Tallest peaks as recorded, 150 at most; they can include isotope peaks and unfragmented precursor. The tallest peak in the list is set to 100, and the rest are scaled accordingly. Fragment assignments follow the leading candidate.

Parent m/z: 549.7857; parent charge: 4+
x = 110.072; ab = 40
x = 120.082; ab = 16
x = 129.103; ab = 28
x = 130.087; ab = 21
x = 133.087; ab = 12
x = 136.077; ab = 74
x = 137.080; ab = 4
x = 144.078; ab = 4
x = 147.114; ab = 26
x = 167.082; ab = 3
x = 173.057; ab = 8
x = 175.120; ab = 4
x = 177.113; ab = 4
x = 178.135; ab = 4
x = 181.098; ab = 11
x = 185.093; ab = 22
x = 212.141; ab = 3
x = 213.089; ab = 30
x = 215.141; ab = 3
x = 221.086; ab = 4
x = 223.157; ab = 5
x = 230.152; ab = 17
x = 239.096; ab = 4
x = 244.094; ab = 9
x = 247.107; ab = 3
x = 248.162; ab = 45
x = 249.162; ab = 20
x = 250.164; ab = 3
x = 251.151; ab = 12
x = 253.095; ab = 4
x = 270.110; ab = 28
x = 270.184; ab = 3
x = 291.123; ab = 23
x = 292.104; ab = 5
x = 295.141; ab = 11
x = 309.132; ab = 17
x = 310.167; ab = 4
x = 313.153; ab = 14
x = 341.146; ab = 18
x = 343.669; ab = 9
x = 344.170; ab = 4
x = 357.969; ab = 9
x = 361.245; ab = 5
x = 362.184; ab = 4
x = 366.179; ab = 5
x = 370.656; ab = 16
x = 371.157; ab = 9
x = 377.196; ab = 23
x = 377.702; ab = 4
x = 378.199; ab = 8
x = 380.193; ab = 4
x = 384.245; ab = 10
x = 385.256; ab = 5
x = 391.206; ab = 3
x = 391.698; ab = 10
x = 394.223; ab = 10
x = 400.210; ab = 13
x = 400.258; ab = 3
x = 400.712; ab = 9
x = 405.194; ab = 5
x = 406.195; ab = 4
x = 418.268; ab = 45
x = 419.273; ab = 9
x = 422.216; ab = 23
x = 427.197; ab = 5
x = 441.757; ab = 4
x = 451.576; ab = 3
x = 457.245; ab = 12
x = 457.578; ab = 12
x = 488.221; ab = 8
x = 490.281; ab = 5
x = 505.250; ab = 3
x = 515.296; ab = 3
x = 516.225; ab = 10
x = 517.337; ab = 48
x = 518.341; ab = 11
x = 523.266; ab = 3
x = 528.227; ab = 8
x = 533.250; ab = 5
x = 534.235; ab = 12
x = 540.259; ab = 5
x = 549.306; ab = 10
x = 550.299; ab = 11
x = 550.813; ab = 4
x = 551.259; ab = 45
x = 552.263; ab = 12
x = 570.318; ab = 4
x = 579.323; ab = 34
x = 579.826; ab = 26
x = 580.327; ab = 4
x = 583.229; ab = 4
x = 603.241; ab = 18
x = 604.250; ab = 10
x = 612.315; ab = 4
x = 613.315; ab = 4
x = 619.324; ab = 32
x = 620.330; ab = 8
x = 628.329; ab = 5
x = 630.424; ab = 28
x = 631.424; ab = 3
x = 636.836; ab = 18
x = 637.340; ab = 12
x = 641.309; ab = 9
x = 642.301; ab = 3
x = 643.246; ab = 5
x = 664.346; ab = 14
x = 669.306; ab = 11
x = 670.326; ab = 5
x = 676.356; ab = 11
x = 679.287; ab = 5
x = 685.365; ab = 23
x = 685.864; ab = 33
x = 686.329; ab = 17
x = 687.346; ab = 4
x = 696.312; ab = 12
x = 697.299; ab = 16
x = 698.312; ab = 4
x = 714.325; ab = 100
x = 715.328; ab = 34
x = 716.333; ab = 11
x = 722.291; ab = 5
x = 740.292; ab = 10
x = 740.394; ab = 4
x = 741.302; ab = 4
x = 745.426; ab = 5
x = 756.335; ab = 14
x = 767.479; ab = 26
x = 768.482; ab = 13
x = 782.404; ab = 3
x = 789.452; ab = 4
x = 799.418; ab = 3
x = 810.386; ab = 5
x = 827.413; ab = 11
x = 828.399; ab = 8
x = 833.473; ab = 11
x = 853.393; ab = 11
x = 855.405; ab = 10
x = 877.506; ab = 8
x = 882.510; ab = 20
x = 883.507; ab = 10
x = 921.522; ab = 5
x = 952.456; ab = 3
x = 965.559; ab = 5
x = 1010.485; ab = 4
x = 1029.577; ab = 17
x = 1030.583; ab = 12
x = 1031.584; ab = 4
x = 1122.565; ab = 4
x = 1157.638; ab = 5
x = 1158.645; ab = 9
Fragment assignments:
147.114	y1 +K
248.162	y2 +T
361.245	y3 +L
418.268	y4 +G
517.337	y5 +V
630.424	y6 +L
767.479	y7 +H
384.245	y7 2+
882.510	y8 +D
441.757	y8 2+
1029.577	y9 +F
515.296	y9 2+
1157.638	y11 +GA
579.323	y11 2+
636.836	y12 2+ +D
685.365	y13 2+ +P
457.245	y13 3+
309.132	b3 +GNH
422.216	b4 +L
714.325	b6 +EY
827.413	b7 +I
129.103	y1-H2O
130.087	y1-NH3
230.152	y2-H2O
400.258	y4-H2O
570.318	y11-H2O 2+
628.329	y12-NH3 2+
676.356	y13-H2O 2+
291.123	b3-H2O
292.104	b3-NH3
405.194	b4-NH3
533.250	b5-H2O
534.235	b5-NH3
696.312	b6-H2O
697.299	b6-NH3
810.386	b7-NH3
144.078	a2
394.223	a4
686.329	a6
799.418	a7
173.057	int(DG)
185.093	int(PD-CO)
213.089	int(PD)
215.141	int(LT)
223.157	int(HL-CO)
244.094	int(DGA)
251.151	int(HL)
253.095	int(DH)
270.110	int(PDG)
270.184	int(LVG)
341.146	int(PDGA)
362.184	int(HLE-H2O)
366.179	int(DHL)
380.193	int(HLE)
488.221	int(PDGAF)
603.241	int(PDGAFD)
110.072	immonium H
120.082	immonium F
136.077	immonium Y
137.080	immonium Y iso1
419.273	y4 iso1
457.578	y13 3+ iso1
518.341	y5 iso1
579.826	y11 2+ iso1
580.327	y11 2+ iso2
631.424	y6 iso1
637.340	y12 2+ iso1
685.864	y13 2+ iso1
715.328	b6 iso1
716.333	b6 iso2
768.482	y7 iso1
883.507	y8 iso1
1030.583	y9 iso1
1031.584	y9 iso2
Interpretation: GNHLEYIPDGAFDHLVGLTK
P(correct): 99%
PTMs: none
Molecular formula: C100H150N26O30
Bonds covered: 15 of 19
Protein match: Leucine-rich repeat-containing protein 15 (LRRC15, Q8TF66)
Position in protein: 158-177
Taxon: Homo sapiens

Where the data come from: This sample is of Homo sapiens origin. Frag. method: HCD.